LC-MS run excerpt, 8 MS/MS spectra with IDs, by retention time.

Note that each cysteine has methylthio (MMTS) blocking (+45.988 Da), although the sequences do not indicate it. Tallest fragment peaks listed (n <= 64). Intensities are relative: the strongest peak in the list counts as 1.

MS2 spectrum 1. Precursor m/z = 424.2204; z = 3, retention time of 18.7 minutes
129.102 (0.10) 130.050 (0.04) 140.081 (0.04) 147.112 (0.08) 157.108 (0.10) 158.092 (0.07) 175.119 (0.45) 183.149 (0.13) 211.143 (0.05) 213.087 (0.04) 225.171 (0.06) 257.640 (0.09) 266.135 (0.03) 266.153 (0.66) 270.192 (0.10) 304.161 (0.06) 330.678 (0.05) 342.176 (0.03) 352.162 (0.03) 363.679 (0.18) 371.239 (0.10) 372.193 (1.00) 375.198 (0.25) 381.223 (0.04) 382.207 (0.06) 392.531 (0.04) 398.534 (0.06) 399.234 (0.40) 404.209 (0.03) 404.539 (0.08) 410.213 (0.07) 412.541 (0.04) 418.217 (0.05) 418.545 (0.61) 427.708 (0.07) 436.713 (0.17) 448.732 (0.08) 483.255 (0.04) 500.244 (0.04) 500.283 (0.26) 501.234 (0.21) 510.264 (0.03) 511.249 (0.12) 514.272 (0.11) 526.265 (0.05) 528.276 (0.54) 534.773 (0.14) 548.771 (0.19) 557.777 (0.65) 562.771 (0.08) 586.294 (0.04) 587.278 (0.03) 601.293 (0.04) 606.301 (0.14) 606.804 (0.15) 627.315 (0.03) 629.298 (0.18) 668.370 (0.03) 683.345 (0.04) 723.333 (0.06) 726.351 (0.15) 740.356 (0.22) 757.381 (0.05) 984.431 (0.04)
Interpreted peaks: 175.119 is y1 +R, 304.161 is y2 +E, 375.198 is y3 +A, 266.153 is y4(2+) +R, 372.193 is y6(2+) +PD, 436.713 is y7(2+) +E, 501.234 is y8(2+) +E, 557.777 is y9(2+) +L, 270.192 is b2 +RL, 399.234 is b3 +E, 528.276 is b4 +E, 740.356 is b6 +PD, 448.732 is b7(2+) +R, 548.771 is b9(2+) +AE, 157.108 is y1-H2O, 158.092 is y1-NH3, 514.272 is y4-NH3, 257.640 is y4-NH3(2+), 629.298 is y5-NH3, 726.351 is y6-NH3, 363.679 is y6-NH3(2+), 427.708 is y7-H2O(2+), 984.431 is y8-NH3, 381.223 is b3-H2O, 382.207 is b3-NH3, 510.264 is b4-H2O, 511.249 is b4-NH3, 723.333 is b6-NH3, 371.239 is a3, 500.283 is a4, 418.217 is parent-H2O(3+), 418.545 is parent-NH3(3+), 213.087 is internal PD
Hits:
* RLEEPDRAER (0.99)
Calculated mass: 1269.6426 Da | Share of listed intensity explained: 80% | Backbone bonds with an ion: 8 of 9 | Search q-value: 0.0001 | Measured neutral mass: 1269.639 Da | Residues whose order the peaks leave open: P5-D6

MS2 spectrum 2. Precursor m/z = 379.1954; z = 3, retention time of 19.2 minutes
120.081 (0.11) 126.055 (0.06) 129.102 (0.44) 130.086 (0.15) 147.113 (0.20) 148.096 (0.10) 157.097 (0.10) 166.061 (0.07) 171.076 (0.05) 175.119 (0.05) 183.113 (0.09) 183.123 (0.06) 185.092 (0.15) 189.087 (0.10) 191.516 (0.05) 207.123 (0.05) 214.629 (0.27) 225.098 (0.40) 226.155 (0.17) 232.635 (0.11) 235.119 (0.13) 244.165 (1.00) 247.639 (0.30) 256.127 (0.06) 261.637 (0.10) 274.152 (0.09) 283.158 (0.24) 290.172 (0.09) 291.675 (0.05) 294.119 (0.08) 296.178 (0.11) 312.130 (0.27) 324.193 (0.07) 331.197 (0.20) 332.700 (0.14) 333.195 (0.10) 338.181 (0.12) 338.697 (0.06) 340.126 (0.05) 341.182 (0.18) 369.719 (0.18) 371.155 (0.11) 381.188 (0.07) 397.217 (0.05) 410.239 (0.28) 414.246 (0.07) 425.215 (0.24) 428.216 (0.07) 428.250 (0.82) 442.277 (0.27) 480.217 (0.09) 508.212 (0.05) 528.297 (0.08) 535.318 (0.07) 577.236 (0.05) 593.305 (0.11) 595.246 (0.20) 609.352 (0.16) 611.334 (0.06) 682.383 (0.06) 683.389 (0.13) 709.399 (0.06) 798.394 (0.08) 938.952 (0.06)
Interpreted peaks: 147.113 is y1 +K, 244.165 is y2 +P, 331.197 is y3 +S, 428.250 is y4 +P, 214.629 is y4(2+), 798.394 is y8, 338.181 is b3 +LSH, 425.215 is b4 +S, 261.637 is b5(2+) +P, 593.305 is b6 +A, 129.102 is y1-H2O, 130.086 is y1-NH3, 226.155 is y2-H2O, 157.097 is y3-H2O(2+), 410.239 is y4-H2O, 183.113 is b2-H2O, 397.217 is a4, 256.127 is internal SPA, 294.119 is internal SHS-H2O, 312.130 is internal SHS, 371.155 is internal SPAD
Hits:
* LSHSPADPSPK (0.99)
Calculated mass: 1134.5669 Da | Share of listed intensity explained: 51% | Backbone bonds with an ion: 8 of 10 | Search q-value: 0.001 | Measured neutral mass: 1134.564 Da | Residues whose order the peaks leave open: L1-H3

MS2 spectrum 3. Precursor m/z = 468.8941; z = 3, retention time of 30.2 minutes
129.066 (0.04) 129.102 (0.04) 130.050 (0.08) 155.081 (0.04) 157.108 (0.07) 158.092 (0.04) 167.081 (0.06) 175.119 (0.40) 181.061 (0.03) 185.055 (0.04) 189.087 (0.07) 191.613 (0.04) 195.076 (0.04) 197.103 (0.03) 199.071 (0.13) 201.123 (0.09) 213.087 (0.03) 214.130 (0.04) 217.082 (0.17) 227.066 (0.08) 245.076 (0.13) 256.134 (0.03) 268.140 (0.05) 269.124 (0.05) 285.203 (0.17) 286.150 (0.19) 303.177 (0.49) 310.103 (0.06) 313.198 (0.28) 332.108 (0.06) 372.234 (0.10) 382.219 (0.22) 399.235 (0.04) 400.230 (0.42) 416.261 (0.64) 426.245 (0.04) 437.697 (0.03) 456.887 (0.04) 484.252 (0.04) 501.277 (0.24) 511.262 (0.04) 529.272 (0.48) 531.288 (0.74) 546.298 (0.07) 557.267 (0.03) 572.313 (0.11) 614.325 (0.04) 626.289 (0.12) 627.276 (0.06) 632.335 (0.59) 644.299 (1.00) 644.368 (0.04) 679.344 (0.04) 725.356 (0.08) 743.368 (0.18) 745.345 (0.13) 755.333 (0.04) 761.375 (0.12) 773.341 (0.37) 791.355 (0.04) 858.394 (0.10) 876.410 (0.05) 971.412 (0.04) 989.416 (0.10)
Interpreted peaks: 175.119 is y1 +R, 303.177 is y2 +Q, 416.261 is y3 +I, 531.288 is y4 +D, 632.335 is y5 +T, 761.375 is y6 +E, 876.410 is y7 +D, 214.130 is b2 +RG, 313.198 is b3 +V, 400.230 is b4 +S, 529.272 is b5 +E, 644.299 is b6 +D, 773.341 is b7 +E, 437.697 is b8(2+) +T, 989.416 is b9 +D, 157.108 is y1-H2O, 158.092 is y1-NH3, 286.150 is y2-NH3, 399.235 is y3-NH3, 614.325 is y5-H2O, 743.368 is y6-H2O, 858.394 is y7-H2O, 197.103 is b2-NH3, 382.219 is b4-H2O, 191.613 is b4-H2O(2+), 511.262 is b5-H2O, 256.134 is b5-H2O(2+), 626.289 is b6-H2O, 627.276 is b6-NH3, 755.333 is b7-H2O, 971.412 is b9-H2O, 285.203 is a3, 372.234 is a4, 501.277 is a5, 745.345 is a7, 189.087 is internal SE-CO, 199.071 is internal SE-H2O, 217.082 is internal SE, 227.066 is internal ED-H2O, 245.076 is internal ED, 332.108 is internal SED
Hits:
* RGVSEDETDIQR (0.99)
Calculated mass: 1403.6641 Da | Share of listed intensity explained: 88% | Backbone bonds with an ion: 10 of 11 | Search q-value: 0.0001 | Measured neutral mass: 1403.660 Da | Residues whose order the peaks leave open: R1-G2

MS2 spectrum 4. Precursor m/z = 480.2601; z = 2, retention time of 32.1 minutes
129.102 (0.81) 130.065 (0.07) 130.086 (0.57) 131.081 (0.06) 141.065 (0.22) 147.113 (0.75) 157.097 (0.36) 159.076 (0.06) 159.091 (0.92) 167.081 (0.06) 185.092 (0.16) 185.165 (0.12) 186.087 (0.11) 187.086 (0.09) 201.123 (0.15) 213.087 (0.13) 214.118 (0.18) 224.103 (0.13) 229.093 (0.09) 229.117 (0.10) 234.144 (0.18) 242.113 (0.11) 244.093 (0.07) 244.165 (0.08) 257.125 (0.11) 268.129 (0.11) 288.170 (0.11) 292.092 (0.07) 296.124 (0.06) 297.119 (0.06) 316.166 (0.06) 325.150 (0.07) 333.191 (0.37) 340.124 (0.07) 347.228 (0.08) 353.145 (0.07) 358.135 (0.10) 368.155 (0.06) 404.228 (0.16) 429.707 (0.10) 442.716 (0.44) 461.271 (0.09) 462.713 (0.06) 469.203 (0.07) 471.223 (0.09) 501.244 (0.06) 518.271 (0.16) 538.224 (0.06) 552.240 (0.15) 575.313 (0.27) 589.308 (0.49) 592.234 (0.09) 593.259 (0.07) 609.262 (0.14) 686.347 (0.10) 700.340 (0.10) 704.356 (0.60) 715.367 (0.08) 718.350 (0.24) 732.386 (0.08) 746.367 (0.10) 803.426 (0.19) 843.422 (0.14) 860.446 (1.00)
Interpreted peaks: 147.113 is y1 +K, 234.144 is y2 +S, 347.228 is y3 +L, 461.271 is y4 +N, 575.313 is y5 +N, 704.356 is y6 +E, 803.426 is y7 +V, 860.446 is y8 +G, 157.097 is b2 +VG, 130.086 is y1-NH3, 686.347 is y6-H2O, 843.422 is y8-NH3, 129.102 is a2, 201.123 is internal LS, 229.093 is internal NN, 229.117 is internal VE, 244.093 is internal EN, 340.124 is internal ENN-H2O, 358.135 is internal ENN
Hits:
* VGVENNLSK (0.99)
Calculated mass: 958.5084 Da | Share of listed intensity explained: 47% | Backbone bonds with an ion: 8 of 8 | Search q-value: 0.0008 | Measured neutral mass: 958.506 Da | Residues whose order the peaks leave open: none

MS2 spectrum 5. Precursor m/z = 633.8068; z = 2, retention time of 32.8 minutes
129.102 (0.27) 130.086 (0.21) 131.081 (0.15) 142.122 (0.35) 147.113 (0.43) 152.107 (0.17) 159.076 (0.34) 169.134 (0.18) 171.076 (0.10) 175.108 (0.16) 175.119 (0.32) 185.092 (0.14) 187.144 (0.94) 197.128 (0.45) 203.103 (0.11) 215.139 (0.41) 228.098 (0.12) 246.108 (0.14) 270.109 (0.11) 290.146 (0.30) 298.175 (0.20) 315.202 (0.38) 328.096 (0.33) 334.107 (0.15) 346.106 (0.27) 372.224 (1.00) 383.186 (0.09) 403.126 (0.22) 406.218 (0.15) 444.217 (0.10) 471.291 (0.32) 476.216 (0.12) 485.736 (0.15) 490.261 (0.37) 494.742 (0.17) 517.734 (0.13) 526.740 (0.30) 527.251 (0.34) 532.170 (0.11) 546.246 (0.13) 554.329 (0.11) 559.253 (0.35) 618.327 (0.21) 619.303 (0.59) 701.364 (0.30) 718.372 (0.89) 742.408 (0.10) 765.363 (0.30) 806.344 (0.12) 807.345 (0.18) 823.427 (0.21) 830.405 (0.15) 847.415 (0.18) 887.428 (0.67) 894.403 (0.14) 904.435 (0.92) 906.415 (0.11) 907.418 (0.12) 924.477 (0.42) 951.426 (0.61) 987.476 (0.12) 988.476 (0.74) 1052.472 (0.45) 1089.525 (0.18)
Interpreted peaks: 147.113 is y1 +K, 315.202 is y3 +PA, 372.224 is y4 +G, 471.291 is y5 +V, 618.327 is y6 +M[Oxidation], 765.363 is y7 +M[Oxidation], 383.186 is y7(2+), 894.403 is y8 +E, 951.426 is y9 +G, 476.216 is y9(2+), 1052.472 is y10 +T, 526.740 is y10(2+), 215.139 is b2 +LT, 129.102 is y1-H2O, 130.086 is y1-NH3, 554.329 is y6-CH4SO, 701.364 is y7-CH4SO, 830.405 is y8-CH4SO, 887.428 is y9-CH4SO, 444.217 is y9-CH4SO(2+), 988.476 is y10-CH4SO, 494.742 is y10-CH4SO(2+), 517.734 is y10-H2O(2+), 1089.525 is y11-CH4SO, 197.128 is b2-H2O, 298.175 is b3-H2O, 187.144 is a2, 334.107 is internal GEM[Oxidation]
Hits:
* LTTGEM[Oxidation]M[Oxidation]VGPAK (0.99)
Calculated mass: 1265.5996 Da | Share of listed intensity explained: 51% | Backbone bonds with an ion: 9 of 11 | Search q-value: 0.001 | Measured neutral mass: 1265.599 Da | Residues whose order the peaks leave open: L1-T2, P10-A11

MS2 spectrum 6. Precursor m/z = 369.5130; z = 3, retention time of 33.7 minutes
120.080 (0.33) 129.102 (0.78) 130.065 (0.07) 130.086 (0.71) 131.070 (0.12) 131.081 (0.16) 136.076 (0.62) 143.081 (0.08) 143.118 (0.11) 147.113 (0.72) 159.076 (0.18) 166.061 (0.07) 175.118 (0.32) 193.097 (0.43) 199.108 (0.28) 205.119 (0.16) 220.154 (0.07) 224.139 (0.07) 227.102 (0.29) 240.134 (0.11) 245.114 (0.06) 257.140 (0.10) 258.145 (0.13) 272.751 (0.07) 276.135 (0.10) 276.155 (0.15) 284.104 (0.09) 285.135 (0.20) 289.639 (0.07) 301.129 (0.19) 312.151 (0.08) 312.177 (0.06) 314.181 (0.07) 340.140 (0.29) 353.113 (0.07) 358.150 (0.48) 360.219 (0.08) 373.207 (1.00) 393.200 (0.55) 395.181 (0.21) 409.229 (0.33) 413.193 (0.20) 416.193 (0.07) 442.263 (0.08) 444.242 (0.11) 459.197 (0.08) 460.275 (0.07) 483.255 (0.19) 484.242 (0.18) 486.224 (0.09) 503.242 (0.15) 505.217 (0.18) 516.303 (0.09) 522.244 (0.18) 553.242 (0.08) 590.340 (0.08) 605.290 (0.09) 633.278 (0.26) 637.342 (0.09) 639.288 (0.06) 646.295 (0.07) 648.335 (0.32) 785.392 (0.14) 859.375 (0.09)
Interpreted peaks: 147.113 is y1 +K, 276.155 is y2 +E, 373.207 is y3 +P, 648.335 is y5 +FQ, 785.392 is y6 +H, 393.200 is y6(2+), 503.242 is y8(2+) +GY, 159.076 is b2 +TG, 459.197 is b4 +YH, 416.193 is b7(2+) +FQP, 129.102 is y1-H2O, 130.086 is y1-NH3, 258.145 is y2-H2O, 483.255 is y4-H2O, 484.242 is y4-NH3, 131.081 is a2, 199.108 is internal PE-CO, 227.102 is internal PE, 257.140 is internal HF-CO, 276.135 is internal FQ, 285.135 is internal HF, 301.129 is internal YH, 358.150 is internal GYH, 413.193 is internal HFQ, 505.217 is internal GYHF, 120.080 is Imm-F, 136.076 is Imm-Y
Hits:
* TGYHFQPEK (0.99)
Calculated mass: 1105.5193 Da | Share of listed intensity explained: 65% | Backbone bonds with an ion: 7 of 8 | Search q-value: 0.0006 | Measured neutral mass: 1105.517 Da | Residues whose order the peaks leave open: F5-Q6

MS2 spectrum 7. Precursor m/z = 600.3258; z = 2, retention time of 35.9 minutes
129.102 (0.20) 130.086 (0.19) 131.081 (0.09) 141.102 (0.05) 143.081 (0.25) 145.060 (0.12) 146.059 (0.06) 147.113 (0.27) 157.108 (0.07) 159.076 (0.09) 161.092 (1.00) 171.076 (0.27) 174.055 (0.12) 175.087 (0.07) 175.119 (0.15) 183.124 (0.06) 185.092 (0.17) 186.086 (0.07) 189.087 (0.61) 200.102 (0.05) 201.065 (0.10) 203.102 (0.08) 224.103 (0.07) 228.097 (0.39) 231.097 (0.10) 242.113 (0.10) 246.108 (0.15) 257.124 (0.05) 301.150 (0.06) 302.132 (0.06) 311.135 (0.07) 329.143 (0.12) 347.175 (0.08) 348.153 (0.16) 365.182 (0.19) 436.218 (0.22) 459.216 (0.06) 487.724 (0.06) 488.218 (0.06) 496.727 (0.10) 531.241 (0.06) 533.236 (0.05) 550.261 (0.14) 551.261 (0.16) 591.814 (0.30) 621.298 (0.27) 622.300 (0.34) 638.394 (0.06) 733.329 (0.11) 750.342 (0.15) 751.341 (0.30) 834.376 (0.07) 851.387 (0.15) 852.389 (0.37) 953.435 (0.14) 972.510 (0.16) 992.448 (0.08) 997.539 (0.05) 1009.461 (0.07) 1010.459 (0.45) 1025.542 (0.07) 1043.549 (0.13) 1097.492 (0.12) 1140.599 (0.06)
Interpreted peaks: 175.119 is y1 +R, 972.510 is y9, 1043.549 is y10 +A, 638.394 is b6, 1025.542 is b10, 157.108 is y1-H2O, 997.539 is a10, 591.814 is parent-NH3(2+)
Hits:
* RAPSLLGNSER (0.90)
Calculated mass: 1198.6418 Da | Share of listed intensity explained: 10% | Backbone bonds with an ion: 4 of 10 | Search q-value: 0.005 | Measured neutral mass: 1198.637 Da | Residues whose order the peaks leave open: P3-L6, G7-E10

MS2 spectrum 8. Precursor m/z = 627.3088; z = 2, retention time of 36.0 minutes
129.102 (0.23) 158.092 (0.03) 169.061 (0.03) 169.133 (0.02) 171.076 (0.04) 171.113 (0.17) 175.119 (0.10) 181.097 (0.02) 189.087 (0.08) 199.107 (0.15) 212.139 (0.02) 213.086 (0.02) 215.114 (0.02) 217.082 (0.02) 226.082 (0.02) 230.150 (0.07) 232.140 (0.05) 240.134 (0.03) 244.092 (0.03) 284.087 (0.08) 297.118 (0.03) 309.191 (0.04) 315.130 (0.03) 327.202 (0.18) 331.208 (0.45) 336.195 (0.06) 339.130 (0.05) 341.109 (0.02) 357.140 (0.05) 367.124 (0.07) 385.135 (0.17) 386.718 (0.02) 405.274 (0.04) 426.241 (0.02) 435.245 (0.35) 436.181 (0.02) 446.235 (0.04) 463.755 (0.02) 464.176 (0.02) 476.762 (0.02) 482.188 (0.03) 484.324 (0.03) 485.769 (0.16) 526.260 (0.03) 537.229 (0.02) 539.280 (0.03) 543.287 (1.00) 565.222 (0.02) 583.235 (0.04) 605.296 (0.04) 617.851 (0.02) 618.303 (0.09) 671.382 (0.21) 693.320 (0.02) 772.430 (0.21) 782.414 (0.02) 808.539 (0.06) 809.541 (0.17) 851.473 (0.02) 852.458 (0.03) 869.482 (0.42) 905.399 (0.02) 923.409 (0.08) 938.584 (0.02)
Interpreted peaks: 175.119 is y1 +R, 232.140 is y2 +G, 331.208 is y3 +V, 446.235 is y4 +D, 543.287 is y5 +P, 671.382 is y6 +K, 336.195 is y6(2+), 772.430 is y7 +T, 386.718 is y7(2+), 869.482 is y8 +P, 435.245 is y8(2+), 485.769 is y9(2+) +T, 169.061 is b2 +[Gln->pyro-Glu]-QG, 284.087 is b3 +D, 385.135 is b4 +T, 482.188 is b5 +P, 583.235 is b6 +T, 923.409 is b9 +KPD, 158.092 is y1-NH3, 215.114 is y2-NH3, 526.260 is y5-NH3, 851.473 is y8-H2O, 852.458 is y8-NH3, 426.241 is y8-H2O(2+), 476.762 is y9-H2O(2+), 367.124 is b4-H2O, 464.176 is b5-H2O, 565.222 is b6-H2O, 693.320 is b7-H2O, 905.399 is b9-H2O, 357.140 is a4, 618.303 is parent-H2O(2+), 171.113 is internal TP-CO, 181.097 is internal TP-H2O, 189.087 is internal DT-CO, 199.107 is internal TP, 212.139 is internal TK-H2O, 213.086 is internal PD, 217.082 is internal DT, 230.150 is internal TK, 309.191 is internal PTK-H2O, 327.202 is internal PTK, 539.280 is internal PTKPD
Hits:
* [Gln->pyro-Glu]-QGDTPTKPDVGR (0.99)
Calculated mass: 1252.6048 Da | Share of listed intensity explained: 83% | Backbone bonds with an ion: 10 of 11 | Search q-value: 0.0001 | Measured neutral mass: 1252.603 Da | Residues whose order the peaks leave open: Q1-G2

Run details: organism=Marchantia polymorpha. Digested with trypsin. The mass spectrometer used was Orbitrap Exploris 480, with HCD as the fragmentation method.